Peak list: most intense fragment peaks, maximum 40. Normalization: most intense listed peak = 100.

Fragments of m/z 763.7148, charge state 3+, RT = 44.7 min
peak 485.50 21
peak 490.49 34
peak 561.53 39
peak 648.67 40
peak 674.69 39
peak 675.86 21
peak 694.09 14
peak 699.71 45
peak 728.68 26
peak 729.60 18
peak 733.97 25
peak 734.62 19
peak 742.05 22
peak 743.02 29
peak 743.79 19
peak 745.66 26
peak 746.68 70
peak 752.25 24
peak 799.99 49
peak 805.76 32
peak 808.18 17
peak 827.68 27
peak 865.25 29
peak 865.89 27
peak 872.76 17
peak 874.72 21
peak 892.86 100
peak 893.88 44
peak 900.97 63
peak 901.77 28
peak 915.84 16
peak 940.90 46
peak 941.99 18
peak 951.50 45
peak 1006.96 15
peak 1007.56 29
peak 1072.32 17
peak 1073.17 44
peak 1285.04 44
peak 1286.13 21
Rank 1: [Carbamidomethyl]-IGNEIDQINDDISMIATELK (prob. 30%)
Neutral mass: 2288.123 Da
Marked peaks: {"y4": 490.49, "y5": 561.53, "y6": 674.69, "y7": 805.76, "y8": 892.86, "b7": 827.68, "b8": 940.90, "b11": 1285.04, "b13^2": 743.02, "b15^2": 865.25, "b19^2": 1072.32, "y8-18": 874.72, "b18-18^2": 1006.96, "b6 or b12^2": 699.71, "y8 isotope": 893.88, "b8 isotope": 941.99, "b11 isotope": 1286.13}

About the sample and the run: Species listed for the study: Mycoplasmoides genitalium G37 and Mycoplasma mycoides subsp. capri str. GM12. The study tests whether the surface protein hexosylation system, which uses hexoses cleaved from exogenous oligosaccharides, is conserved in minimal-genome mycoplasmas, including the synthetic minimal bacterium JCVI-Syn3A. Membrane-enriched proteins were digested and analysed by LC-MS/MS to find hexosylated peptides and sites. Recorded for this sample: strain: JCVI-Syn3A; material: membrane-enriched cell fraction; genotype: synthetic minimal genome; medium: SP4 medium with 3 mg/mL maltose; time: stationary phase; extract: trypsin/Lys-C digest, C18 cleanup. Proteins were cut into peptides with trypsin. MS instrument: LTQ Orbitrap Velos Pro. Fragment masses are of low resolution, good to about 0.5 m/z.